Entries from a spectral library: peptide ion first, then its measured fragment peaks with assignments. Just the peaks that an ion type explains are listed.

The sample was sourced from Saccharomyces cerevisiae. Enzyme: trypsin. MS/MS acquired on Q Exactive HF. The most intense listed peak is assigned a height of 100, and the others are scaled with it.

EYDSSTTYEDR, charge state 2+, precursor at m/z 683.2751
102.055	16	a1
112.087	6	immonium R-NH3
136.076	78	immonium Y
147.077	5	int SS-CO
157.060	17	int SS-H2O
158.092	7	y1-NH3
175.071	21	int SS
175.119	74	y1
185.056	7	int DS-H2O
203.066	14	int DS
265.118	100	a2
273.118	9	y2-NH3
275.102	58	b2-H2O
279.096	10	int YD
290.145	36	y2
293.112	10	b2
390.129	36	b3-H2O
402.161	5	y3-NH3
419.188	19	y3
477.159	14	b4-H2O
582.250	37	y4
784.345	57	y6
871.378	44	y7
940.392	6	y8-H2O
958.411	45	y8
1055.418	8	y9-H2O
1073.437	48	y9
Certainty: 99%

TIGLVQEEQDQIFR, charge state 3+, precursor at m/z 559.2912
120.081	27	immonium F
143.118	16	int IG-CO
158.092	6	y1-NH3
171.113	15	int IG
175.119	41	y1
187.144	100	a2
197.128	6	b2-H2O
215.139	28	b2
228.134	13	int VQ
240.098	12	int QE-H2O
244.092	11	int QD
254.149	5	b3-H2O
258.108	12	int QE
270.181	7	int GLV
272.160	27	b3
305.160	11	y2-NH3
322.186	35	y2
357.249	12	a4
369.139	6	int QEE-H2O
385.244	14	b4
387.150	5	int QEE
394.705	4	y6-H2O²⁺
435.276	19	y3
466.302	6	b5-H2O
484.314	6	b5
546.304	15	y4-NH3
563.329	33	y4
587.779	6	y9-H2O²⁺
678.356	31	y5
789.390	15	y6-NH3
806.414	28	y6
917.444	4	y7-H2O
935.456	17	y7
1047.475	6	y8-NH3
1064.498	15	y8
1175.532	6	y9-NH3
Certainty: 99%

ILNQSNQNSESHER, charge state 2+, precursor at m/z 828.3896
175.118	100	y1
199.180	60	a2
227.175	42	b2
228.134	14	int LN
243.109	50	int NQ
304.161	14	y2
341.218	28	b3
441.223	25	y3
528.254	54	y4
668.302	9	b12-NH3²⁺
715.300	10	y12²⁺
744.327	32	y6
771.846	10	y13²⁺
841.344	9	y7-NH3
858.364	68	y7
969.399	11	y8-NH3
986.435	26	y8
1100.472	50	y9
1169.493	10	y10-H2O
1170.478	35	y10-NH3
1187.502	90	y10
1315.558	12	y11
1412.571	10	y12-NH3
1429.607	37	y12
Certainty: 99%